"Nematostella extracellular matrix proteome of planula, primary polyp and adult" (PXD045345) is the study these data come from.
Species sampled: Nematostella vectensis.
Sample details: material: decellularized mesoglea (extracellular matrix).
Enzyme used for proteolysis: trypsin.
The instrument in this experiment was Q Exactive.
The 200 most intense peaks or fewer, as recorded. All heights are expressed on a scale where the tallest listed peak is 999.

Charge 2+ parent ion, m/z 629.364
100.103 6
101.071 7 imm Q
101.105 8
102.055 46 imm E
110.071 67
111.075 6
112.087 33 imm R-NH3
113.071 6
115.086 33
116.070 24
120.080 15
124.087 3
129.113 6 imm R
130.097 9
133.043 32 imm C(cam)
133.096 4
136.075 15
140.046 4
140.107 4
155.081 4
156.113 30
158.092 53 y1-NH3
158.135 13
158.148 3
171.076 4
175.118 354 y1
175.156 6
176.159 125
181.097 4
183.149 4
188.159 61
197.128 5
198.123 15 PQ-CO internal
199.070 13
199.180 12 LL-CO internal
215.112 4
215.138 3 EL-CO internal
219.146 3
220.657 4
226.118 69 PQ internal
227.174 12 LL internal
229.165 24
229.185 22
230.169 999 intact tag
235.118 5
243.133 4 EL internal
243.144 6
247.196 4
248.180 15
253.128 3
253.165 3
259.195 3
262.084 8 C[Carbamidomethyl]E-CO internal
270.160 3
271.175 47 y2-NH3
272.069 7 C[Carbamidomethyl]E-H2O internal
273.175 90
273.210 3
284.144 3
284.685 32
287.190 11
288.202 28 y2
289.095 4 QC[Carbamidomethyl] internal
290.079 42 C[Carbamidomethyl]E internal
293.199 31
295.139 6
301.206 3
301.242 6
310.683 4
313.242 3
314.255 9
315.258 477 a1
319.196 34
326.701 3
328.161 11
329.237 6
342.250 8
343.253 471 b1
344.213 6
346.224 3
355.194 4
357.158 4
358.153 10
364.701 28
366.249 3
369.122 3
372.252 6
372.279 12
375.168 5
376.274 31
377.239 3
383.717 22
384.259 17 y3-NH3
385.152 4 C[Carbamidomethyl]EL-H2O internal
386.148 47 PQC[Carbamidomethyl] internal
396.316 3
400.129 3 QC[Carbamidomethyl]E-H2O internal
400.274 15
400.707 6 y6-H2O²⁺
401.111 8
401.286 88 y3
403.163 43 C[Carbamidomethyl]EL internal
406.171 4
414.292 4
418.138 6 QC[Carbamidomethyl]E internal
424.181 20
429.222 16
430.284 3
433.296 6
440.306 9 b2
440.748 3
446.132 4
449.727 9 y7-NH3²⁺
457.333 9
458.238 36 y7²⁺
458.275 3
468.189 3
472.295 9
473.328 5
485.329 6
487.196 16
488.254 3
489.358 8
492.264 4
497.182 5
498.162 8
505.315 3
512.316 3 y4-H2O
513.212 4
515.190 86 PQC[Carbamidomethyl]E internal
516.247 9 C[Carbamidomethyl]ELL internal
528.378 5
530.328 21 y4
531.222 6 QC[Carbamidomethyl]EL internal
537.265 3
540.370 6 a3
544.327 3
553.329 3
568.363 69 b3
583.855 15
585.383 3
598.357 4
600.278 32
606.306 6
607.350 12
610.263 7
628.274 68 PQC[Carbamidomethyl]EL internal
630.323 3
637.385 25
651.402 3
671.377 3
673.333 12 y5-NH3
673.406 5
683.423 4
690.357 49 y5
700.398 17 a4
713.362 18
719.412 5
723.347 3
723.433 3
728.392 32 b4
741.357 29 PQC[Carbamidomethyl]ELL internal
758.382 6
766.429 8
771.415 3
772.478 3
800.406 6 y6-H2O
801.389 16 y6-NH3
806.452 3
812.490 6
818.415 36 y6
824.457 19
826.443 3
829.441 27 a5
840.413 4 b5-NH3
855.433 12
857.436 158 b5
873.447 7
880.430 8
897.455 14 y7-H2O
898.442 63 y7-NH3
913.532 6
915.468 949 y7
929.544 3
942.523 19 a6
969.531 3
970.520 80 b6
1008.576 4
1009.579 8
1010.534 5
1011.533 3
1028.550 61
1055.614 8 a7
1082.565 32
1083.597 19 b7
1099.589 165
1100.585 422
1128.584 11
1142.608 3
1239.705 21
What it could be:
1) [TMT6plex]-IPQC[Carbamidomethyl]ELLR, 0.99
Modified residues: a TMT 6/10/11-plex tag on the N-terminus and carbamidomethylation on C4
Elemental formula: C52[13C]4H97N14[15N]O15S
Calculated mass: 1256.7114 Da
Intensity explained: 69%
Bonds covered: 7 of 7
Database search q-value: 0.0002